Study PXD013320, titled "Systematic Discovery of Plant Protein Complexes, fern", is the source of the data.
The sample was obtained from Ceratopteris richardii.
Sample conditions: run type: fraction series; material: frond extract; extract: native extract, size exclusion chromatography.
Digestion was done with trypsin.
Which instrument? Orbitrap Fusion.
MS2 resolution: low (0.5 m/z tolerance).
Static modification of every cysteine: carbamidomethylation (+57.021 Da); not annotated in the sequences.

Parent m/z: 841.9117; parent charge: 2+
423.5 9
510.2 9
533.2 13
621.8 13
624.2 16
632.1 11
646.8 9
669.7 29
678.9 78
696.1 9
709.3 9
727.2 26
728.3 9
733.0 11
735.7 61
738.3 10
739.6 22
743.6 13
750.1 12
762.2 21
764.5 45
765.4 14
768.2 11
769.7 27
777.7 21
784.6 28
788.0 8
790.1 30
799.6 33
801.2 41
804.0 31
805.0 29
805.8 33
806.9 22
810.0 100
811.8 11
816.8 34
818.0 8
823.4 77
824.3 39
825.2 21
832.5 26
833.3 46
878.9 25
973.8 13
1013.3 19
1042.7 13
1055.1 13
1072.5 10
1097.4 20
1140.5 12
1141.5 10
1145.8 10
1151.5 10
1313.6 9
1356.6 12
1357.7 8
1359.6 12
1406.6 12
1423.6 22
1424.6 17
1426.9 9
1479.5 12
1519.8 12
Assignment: VNLPNGDM(ox)VGHTGDIK - 0.99
Modified residues: oxidation on M8
Calculated mass: 1681.8094 Da
Mass error: -0.3 ppm
Explained intensity: 25%
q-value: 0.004
Observed mass: 1681.809 Da
Residues whose order the peaks leave open: V1-N2, P4-N5, G6-V9, T12-D14, I15-K16
Explained peaks:
a5+	510.2
y5+	533.2
y13++	678.9
y7+	727.2
y7+ iso1	728.3
y14++	735.7
p-H2O++	833.3
b10+	1013.3
y11+	1145.8
y13+	1356.6
y13+ iso1	1357.7
b14-NH3+	1406.6
b14+	1423.6
b14+ iso1	1424.6
b15-NH3+	1519.8